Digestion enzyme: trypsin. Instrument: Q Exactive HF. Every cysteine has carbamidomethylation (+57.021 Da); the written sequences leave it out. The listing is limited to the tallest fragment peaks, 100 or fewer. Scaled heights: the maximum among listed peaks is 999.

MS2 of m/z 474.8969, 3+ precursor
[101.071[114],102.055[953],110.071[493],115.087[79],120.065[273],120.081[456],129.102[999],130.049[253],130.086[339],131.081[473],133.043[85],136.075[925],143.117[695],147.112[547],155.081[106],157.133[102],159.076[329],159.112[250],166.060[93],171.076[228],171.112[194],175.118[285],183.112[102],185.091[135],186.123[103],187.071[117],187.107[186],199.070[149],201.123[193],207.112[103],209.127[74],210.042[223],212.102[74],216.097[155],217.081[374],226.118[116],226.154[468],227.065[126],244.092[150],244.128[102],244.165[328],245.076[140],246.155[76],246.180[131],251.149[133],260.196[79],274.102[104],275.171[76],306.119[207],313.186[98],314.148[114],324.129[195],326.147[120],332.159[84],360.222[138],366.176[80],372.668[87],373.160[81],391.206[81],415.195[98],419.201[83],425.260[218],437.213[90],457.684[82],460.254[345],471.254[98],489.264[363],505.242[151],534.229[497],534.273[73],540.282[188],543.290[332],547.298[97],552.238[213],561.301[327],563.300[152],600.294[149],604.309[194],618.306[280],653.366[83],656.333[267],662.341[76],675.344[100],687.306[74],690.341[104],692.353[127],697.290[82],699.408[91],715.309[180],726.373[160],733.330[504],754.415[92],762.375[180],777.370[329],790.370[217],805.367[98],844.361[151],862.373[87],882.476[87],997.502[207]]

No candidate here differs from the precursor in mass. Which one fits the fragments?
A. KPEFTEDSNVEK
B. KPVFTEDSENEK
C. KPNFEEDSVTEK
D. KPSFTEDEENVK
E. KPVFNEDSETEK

D (KPSFTEDEENVK).

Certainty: 99%
Peaks accounted for:
- 129.102: y1-H2O
- 102.055: Imm-E
- 147.112: y1
- 733.330: y6
- 226.154: b2
- 120.081: Imm-F
- 489.264: y4
- 460.254: b4
- 130.086: y1-NH3
- 543.290: b5-H2O
- 777.370: a7
- 561.301: b5
- 618.306: y5
- 844.361: y7-H2O
- 600.294: y5-H2O
- 360.222: y3
- 246.180: y2
- 314.148: int PSF-H2O
- 690.341: b6
- 805.367: b7
- 313.186: b3
- 471.254: y4-H2O
- 862.373: y7
- 332.159: int PSF
- 209.127: b2-NH3